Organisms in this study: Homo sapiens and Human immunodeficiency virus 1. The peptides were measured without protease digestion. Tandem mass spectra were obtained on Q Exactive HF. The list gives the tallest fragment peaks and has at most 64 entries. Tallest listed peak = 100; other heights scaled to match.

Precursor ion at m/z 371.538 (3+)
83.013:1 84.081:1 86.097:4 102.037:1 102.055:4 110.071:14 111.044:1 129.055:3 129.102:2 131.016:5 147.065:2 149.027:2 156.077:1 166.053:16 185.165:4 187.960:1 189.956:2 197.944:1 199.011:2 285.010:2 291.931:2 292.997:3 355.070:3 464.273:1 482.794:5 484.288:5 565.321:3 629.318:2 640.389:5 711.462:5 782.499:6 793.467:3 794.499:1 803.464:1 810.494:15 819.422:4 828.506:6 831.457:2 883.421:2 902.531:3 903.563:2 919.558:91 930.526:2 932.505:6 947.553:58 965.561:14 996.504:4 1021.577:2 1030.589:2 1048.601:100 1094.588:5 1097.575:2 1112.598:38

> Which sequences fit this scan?
VIRDRVAHM[Oxidation]
Estimated confidence: 0.99

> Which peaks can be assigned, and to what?
mz,ion
86.097,imm. L/I
102.055,y1-CH4SO
110.071,imm. H
166.053,y1
185.165,a2
464.273,internal RVAH
484.288,b4
565.321,y5-CH4SO
629.318,y5
640.389,b5
782.499,a7
793.467,b7-NH3
810.494,b7
883.421,y7-NH3
919.558,a8
930.526,b8-NH3
947.553,b8
996.504,y8-NH3
1112.598,precursor

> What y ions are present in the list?
y1 and y5.

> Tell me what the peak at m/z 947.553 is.
The peak at m/z 947.553 is assigned to b8, which represents the first 8 residues (VIRDRVAH), charge 1+.

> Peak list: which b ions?
b4, b5, b7 and b8.